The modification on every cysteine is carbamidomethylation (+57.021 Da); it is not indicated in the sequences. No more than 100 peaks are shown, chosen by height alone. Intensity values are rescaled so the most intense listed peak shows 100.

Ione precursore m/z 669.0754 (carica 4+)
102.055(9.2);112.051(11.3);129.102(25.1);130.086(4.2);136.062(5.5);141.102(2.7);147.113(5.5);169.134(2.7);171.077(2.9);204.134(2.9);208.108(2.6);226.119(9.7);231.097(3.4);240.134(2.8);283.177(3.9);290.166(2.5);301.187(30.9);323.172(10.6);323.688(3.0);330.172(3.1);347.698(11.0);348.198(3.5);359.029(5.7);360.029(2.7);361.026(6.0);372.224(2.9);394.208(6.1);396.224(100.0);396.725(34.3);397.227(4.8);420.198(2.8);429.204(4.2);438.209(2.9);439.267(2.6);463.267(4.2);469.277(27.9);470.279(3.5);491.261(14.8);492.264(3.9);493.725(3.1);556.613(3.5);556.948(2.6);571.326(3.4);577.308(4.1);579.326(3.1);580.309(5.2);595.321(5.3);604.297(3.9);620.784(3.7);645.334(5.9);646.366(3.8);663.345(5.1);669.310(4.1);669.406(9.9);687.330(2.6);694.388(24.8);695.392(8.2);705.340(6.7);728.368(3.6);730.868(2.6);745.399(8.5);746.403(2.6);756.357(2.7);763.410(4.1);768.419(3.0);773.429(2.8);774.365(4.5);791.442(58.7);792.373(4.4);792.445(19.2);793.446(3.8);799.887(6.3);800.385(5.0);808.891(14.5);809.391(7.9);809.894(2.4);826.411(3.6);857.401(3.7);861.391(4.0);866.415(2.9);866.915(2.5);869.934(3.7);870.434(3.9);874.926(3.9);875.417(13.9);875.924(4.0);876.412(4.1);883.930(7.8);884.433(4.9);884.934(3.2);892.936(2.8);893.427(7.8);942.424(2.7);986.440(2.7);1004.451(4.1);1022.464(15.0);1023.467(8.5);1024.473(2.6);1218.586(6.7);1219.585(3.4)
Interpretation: KETTSGTSTEPVKNSS(+79.97)PAPPQPAPGK (0.80) or KETTSGTSTEPVKNS(+79.97)SPAPPQPAPGK (0.20)
Localization is not certain.
Peaks accounted for under the best match: immonium E at 102.055; y1-18 at 129.102; y1-17 at 130.086; y1 at 147.113; y2 at 204.134; internal-PQ at 226.119; internal-ET at 231.097; b2-18 at 240.134; y3-18 at 283.177; y3 at 301.187; internal-PPQ at 323.172; internal-KNS at 330.172; y7^2 at 347.698; y7^2 M+1 at 348.198; y4 at 372.224; internal-APPQ at 394.208; y8^2 at 396.224; y8^2 M+1 at 396.725; y8^2 M+2 at 397.227; b9-18^2 at 438.209; internal-PVKN at 439.267; y5 at 469.277; y5 M+1 at 470.279; internal-PAPPQ at 491.261; internal-PAPPQ M+1 at 492.264; y6-17 at 580.309; b6 at 604.297; b7-18 at 687.330; y7 at 694.388; y7 M+1 at 695.392; b7 at 705.340; b14^2 at 730.868; y8 at 791.442; b8 at 792.373; y8 M+1 at 792.445; y8 M+2 at 793.446; b16-98^2 at 808.891; b16-98^2 M+1 at 809.391; b16-98^2 M+2 at 809.894; y16^2 at 826.411; b9-18 at 875.417; b9-18 M+1 at 876.412; b18-98^2 at 892.936; b9 at 893.427; b10-18 at 1004.451; b10 at 1022.464; b10 M+1 at 1023.467; b10 M+2 at 1024.473; b12 at 1218.586; b12 M+1 at 1219.585

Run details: This sample is of Homo sapiens origin. The study examines the signalling pathways downstream of the mammalian 3' end processing factor CFIm. Human cell lines with siRNA knockdown or stable overexpression of CFIm25 (NUDT21) or CFIm68 (CPSF6) were profiled by multi-omics, including TMT-labelled proteome and phosphoproteome analysis. These runs are phosphopeptide-enriched TMT pools that each combine several conditions. Experimental condition: material: cultured cells (cell line). The peptides were measured on Q Exactive HF.